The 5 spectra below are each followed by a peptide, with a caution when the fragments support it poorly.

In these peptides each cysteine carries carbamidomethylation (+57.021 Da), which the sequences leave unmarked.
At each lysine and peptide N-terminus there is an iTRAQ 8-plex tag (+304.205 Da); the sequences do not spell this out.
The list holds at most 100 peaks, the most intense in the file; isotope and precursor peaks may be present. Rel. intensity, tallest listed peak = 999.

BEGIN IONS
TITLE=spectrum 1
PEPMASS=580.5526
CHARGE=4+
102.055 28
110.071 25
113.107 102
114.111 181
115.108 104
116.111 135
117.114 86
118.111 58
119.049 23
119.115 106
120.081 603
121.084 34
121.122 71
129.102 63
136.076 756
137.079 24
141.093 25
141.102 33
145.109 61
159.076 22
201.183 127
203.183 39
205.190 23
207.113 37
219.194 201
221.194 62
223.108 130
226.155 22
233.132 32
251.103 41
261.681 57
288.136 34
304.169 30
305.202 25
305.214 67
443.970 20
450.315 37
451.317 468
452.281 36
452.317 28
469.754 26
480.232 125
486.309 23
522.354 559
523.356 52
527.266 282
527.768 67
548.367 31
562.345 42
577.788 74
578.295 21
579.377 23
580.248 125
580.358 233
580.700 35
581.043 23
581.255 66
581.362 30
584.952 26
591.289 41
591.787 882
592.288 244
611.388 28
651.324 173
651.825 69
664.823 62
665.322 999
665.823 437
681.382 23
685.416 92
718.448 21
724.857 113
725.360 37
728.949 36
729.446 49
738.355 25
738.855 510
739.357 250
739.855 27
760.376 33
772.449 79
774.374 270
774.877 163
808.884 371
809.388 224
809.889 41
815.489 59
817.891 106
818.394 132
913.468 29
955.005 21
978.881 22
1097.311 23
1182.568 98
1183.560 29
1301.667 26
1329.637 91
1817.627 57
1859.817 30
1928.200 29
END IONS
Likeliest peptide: FRDSQDEFFASYAK
Conf.: 99%
Modified residues: only the fixed ones | Theoretical neutral mass: 2318.1793 Da
Matched peaks: 451.32 (y1), 522.35 (y2), 261.68 (y2^2), 685.42 (y3), 772.45 (y4), 452.28 (b1), 469.75 (b5^2), 527.27 (b6^2), 1182.57 (b7), 591.79 (b7^2), 1329.64 (b8), 665.32 (b8^2), 738.86 (b9^2), 774.37 (b10^2), 817.89 (b11^2), 808.88 (b11-18^2), 159.08 (AS internal), 223.11 (SY-28 internal), 251.10 (SY internal), 102.06 (imm. E), 136.08 (imm. Y), 305.21 (whole tag), 113.11 (tag reporter), 114.11 (tag reporter), 115.11 (tag reporter), 116.11 (tag reporter), 117.11 (tag reporter), 118.11 (tag reporter), 119.12 (tag reporter), 121.12 (tag reporter), 137.08 (imm. Y 13C), 452.32 (y1 13C), 523.36 (y2 13C), 527.77 (b6^2 13C), 592.29 (b7^2 13C), 665.82 (b8^2 13C), 739.36 (b9^2 13C), 739.86 (b9^2 13C2), 774.88 (b10^2 13C), 809.39 (b11-18^2 13C), 809.89 (b11-18^2 13C2), 818.39 (b11^2 13C), 1183.56 (b7 13C)

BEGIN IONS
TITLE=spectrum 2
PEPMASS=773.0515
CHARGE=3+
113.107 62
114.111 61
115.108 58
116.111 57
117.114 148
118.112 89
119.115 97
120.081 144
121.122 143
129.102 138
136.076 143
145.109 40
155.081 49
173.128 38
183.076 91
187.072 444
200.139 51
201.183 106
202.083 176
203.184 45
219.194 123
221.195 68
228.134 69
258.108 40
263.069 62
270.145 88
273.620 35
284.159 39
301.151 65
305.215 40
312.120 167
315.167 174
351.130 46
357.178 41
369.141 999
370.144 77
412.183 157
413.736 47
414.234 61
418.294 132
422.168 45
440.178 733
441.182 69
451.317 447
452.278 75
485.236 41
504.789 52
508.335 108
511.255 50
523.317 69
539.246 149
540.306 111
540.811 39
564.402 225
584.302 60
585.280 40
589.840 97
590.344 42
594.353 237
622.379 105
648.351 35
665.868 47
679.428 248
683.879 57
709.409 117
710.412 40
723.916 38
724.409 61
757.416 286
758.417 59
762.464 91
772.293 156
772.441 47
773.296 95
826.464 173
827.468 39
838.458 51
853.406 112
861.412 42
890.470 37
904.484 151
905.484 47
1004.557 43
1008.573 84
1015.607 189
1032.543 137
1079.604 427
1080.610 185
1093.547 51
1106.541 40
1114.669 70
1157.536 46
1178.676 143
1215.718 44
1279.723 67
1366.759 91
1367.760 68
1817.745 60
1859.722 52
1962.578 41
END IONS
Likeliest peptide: FAAYFQQGDM(ox)ESNGK
Conf.: 99%
Modified residues: oxidation on M10 | Theoretical neutral mass: 2316.1306 Da
Matched peaks: 451.32 (y1), 508.34 (y2), 622.38 (y3), 709.41 (y4), 838.46 (y5), 1157.54 (y8), 452.28 (b1), 523.32 (b2), 594.35 (b3), 757.42 (b4), 904.48 (b5), 1032.54 (b6), 1093.55 (y8-64), 1004.56 (a6), 136.08 (imm. Y), 305.22 (whole tag), 113.11 (tag reporter), 114.11 (tag reporter), 115.11 (tag reporter), 116.11 (tag reporter), 117.11 (tag reporter), 118.11 (tag reporter), 119.12 (tag reporter), 121.12 (tag reporter), 710.41 (y4 13C), 758.42 (b4 13C), 905.48 (b5 13C)

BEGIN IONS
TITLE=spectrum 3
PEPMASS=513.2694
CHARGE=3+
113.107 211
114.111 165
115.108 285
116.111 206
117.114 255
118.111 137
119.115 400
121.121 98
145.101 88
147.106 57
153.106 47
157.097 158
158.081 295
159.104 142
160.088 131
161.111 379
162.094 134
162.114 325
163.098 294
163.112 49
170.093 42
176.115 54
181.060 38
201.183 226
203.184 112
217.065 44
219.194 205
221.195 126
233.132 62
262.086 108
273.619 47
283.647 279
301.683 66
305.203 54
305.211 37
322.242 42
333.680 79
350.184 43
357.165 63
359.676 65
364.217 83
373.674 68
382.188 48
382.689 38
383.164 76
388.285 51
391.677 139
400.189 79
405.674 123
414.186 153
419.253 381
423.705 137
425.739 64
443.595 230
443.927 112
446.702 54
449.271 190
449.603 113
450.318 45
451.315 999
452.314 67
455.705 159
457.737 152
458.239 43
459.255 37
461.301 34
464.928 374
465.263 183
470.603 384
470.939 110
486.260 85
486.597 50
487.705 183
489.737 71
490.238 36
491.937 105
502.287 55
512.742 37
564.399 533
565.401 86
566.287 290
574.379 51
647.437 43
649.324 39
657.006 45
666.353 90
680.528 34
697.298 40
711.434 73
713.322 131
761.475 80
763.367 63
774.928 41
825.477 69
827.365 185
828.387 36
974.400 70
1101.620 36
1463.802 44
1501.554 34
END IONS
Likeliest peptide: NM(ox)M(ox)NM(ox)LK
Conf.: 99%
Modified residues: oxidation on M2, oxidation on M3 and oxidation on M5 | Theoretical neutral mass: 1536.7924 Da
Matched peaks: 451.32 (y1), 564.40 (y2), 711.43 (y3), 825.48 (y4), 419.25 (b1), 566.29 (b2), 713.32 (b3), 827.37 (b4), 974.40 (b5), 647.44 (y3-64), 761.48 (y4-64), 502.29 (b2-64), 649.32 (b3-64), 763.37 (b4-64), 491.94 (p-64^3), 305.21 (whole tag), 113.11 (tag reporter), 114.11 (tag reporter), 115.11 (tag reporter), 116.11 (tag reporter), 117.11 (tag reporter), 118.11 (tag reporter), 119.12 (tag reporter), 121.12 (tag reporter), 452.31 (y1 13C), 565.40 (y2 13C)

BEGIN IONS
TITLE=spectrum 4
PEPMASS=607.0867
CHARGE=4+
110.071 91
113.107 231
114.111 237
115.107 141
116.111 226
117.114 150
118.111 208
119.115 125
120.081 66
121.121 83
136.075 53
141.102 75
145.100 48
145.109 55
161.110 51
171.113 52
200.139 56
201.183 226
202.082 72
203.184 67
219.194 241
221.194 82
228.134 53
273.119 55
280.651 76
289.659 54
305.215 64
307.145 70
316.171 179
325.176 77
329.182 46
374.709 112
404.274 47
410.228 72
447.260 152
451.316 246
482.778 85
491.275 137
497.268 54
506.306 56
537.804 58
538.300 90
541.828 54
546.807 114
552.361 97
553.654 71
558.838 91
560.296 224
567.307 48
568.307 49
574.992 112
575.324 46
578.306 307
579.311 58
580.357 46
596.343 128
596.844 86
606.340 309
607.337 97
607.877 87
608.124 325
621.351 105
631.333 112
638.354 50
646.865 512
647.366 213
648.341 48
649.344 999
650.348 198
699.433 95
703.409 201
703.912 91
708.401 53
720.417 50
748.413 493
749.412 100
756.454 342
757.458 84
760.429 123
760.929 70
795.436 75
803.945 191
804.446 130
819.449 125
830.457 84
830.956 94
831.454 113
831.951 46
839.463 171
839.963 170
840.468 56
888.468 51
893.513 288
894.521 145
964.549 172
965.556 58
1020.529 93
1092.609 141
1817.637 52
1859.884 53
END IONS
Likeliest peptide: GESAVASNLTVQAHGFTK
Conf.: 99%
Modified residues: only the fixed ones | Theoretical neutral mass: 2424.3222 Da
Matched peaks: 451.32 (y1), 552.36 (y2), 699.43 (y3), 756.45 (y4), 893.51 (y5), 447.26 (y5^2), 964.55 (y6), 482.78 (y6^2), 1092.61 (y7), 546.81 (y7^2), 596.34 (y8^2), 646.87 (y9^2), 703.41 (y10^2), 760.43 (y11^2), 803.95 (y12^2), 839.46 (y13^2), 491.28 (b2), 578.31 (b3), 649.34 (b4), 748.41 (b5), 819.45 (b6), 1020.53 (b8), 537.80 (y7-18^2), 538.30 (y7-17^2), 638.35 (y9-17^2), 795.44 (y12-17^2), 830.46 (y13-18^2), 830.96 (y13-17^2), 560.30 (b3-18), 631.33 (b4-18), 888.47 (b7-18), 621.35 (a4), 720.42 (a5), 171.11 (AV internal), 200.14 (NL-28 internal), 202.08 (SN internal), 228.13 (NL internal), 273.12 (ASN internal), 329.18 (NLT internal), 110.07 (imm. H), 305.22 (whole tag), 113.11 (tag reporter), 114.11 (tag reporter), 115.11 (tag reporter), 116.11 (tag reporter), 117.11 (tag reporter), 118.11 (tag reporter), 119.12 (tag reporter), 121.12 (tag reporter), 579.31 (b3 13C), 596.84 (y8^2 13C), 647.37 (y9^2 13C), 650.35 (b4 13C), 703.91 (y10^2 13C), 749.41 (b5 13C), 757.46 (y4 13C), 760.93 (y11^2 13C), 804.45 (y12^2 13C), 831.45 (y13-17^2 13C), 831.95 (y13-17^2 13C2), 839.96 (y13^2 13C), 840.47 (y13^2 13C2), 894.52 (y5 13C), 965.56 (y6 13C)

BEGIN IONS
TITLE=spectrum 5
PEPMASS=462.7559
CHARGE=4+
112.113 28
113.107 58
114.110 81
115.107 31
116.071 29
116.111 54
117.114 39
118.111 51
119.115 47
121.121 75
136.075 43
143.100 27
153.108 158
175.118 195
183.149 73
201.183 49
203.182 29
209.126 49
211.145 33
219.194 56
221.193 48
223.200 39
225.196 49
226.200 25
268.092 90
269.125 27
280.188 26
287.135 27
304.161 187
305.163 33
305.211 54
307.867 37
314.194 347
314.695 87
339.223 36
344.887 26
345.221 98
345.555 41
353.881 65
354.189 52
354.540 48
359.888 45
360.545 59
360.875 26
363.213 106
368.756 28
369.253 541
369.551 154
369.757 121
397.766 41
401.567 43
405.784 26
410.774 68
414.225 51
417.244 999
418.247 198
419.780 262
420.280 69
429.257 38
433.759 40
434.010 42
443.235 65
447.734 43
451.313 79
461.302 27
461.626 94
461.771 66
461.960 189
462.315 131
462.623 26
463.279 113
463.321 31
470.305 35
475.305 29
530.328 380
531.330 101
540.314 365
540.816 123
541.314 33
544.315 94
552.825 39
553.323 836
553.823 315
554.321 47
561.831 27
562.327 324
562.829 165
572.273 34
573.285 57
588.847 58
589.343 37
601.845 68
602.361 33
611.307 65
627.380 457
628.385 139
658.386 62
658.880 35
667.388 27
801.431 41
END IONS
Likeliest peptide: KTTS(ph)DPLIER
Conf.: 80%
Other candidates: KTT(ph)SDPLIER (10%)
Same sequence; the site is what is uncertain.
Matched peaks (best match): 175.12 (y1), 304.16 (y2), 417.24 (y3), 209.13 (y3^2), 530.33 (y4), 627.38 (y5), 314.19 (y5^2), 419.78 (b2^2), 470.31 (b3^2), 287.14 (y2-17), 410.77 (b2-18^2), 562.33 (b5-98^2), 183.15 (PL-28 internal), 211.15 (PL internal), 305.21 (whole tag), 113.11 (tag reporter), 114.11 (tag reporter), 115.11 (tag reporter), 116.11 (tag reporter), 117.11 (tag reporter), 118.11 (tag reporter), 119.12 (tag reporter), 121.12 (tag reporter), 305.16 (y2 13C), 314.70 (y5^2 13C), 418.25 (y3 13C), 420.28 (b2^2 13C), 531.33 (y4 13C), 562.83 (b5-98^2 13C), 628.39 (y5 13C)

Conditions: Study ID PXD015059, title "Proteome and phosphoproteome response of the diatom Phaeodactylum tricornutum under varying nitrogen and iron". The sample was obtained from Phaeodactylum tricornutum. Data acquired on LTQ Orbitrap Velos.